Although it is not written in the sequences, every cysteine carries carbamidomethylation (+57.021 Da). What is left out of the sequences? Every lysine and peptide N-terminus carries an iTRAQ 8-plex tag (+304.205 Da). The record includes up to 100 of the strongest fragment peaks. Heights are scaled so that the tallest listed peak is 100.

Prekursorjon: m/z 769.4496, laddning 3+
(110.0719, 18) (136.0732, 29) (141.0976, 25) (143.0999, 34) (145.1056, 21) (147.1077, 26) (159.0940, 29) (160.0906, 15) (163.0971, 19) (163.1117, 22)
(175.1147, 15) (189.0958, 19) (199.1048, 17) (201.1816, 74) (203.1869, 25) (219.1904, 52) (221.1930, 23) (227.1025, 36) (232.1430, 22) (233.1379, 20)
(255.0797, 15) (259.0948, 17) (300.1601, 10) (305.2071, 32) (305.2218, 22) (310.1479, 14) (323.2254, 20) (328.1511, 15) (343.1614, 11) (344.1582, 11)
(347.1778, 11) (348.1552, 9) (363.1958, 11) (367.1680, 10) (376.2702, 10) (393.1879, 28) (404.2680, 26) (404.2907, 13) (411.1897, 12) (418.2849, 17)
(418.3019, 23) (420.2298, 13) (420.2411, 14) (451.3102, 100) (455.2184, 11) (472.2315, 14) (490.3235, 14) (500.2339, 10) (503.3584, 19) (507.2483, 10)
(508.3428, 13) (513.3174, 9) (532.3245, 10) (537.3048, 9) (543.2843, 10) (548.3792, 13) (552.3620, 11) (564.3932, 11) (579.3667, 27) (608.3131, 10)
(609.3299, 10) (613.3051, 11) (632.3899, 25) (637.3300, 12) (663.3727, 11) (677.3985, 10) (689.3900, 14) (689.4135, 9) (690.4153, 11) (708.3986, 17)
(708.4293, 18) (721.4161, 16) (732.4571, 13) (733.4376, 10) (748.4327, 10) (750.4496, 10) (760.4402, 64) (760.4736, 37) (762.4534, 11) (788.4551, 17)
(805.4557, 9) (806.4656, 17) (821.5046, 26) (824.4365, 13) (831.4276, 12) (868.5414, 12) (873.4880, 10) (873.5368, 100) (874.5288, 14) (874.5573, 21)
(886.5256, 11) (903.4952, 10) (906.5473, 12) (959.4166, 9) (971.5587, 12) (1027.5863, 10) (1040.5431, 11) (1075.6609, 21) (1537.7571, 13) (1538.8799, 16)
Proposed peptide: VVEGAIPETTALLEQK
Match confidence: firm, 99%
Other possibilities: none
PTMs: only the fixed ones
Formula: C89[13C]14H176N24[15N]2O32
Error: -3.7 ppm
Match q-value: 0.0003
Precursor neutral mass: 2305.327 Da
Order taken from the database: V1-V2, P7-L12
Ions assigned:
328.1511	int PET
451.3102	y1
500.2339	int PETTA
503.3584	b2
579.3667	y2
632.3899	b3
689.4135	b4
690.4153	y3-H2O
708.3986	y10-H2O^2
708.4293	y3
732.4571	a5
760.4402	b5
821.5046	y4
873.5368	b6

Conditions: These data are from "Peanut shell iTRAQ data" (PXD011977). Origin (species): Arachis hypogaea. Protease: trypsin. The experiment used TripleTOF 5600 as its mass spectrometer.